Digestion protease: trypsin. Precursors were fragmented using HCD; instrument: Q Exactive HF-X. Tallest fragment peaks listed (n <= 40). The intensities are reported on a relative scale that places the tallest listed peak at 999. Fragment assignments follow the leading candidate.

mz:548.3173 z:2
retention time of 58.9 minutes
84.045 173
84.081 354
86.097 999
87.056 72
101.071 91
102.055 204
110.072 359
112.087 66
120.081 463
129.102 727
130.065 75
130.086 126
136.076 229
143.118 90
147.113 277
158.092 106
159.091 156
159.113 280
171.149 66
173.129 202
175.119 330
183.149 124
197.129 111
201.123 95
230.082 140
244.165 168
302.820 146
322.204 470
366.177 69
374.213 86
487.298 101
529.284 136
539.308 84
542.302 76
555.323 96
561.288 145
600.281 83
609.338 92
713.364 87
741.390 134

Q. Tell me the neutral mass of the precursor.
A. Result 1094.620 Da; calc: (m/z − 1.00728) × 2.

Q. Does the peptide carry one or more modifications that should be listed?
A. The answer is yes: cyclisation to pyroglutamate on the N-terminus.

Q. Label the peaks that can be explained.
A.
175.119 y1
374.213 y3
487.298 y4
322.204 y5(2+)
609.338 b5
158.092 y1-NH3
84.045 a1
197.129 a2
539.308 precursor-H2O(2+)
86.097 imm(L/I)
101.071 imm(Q)
112.087 imm(R-NH3)

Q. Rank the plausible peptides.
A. [Gln->pyro-Glu]-QLLDRLQAR
Conf.: very strong
Alternative assignments: -

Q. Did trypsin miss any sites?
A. 1, C-terminal to R5.

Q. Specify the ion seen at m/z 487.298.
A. The m/z 487.298 peak is y4, meaning the last 4 residues (LQAR), charge 1+.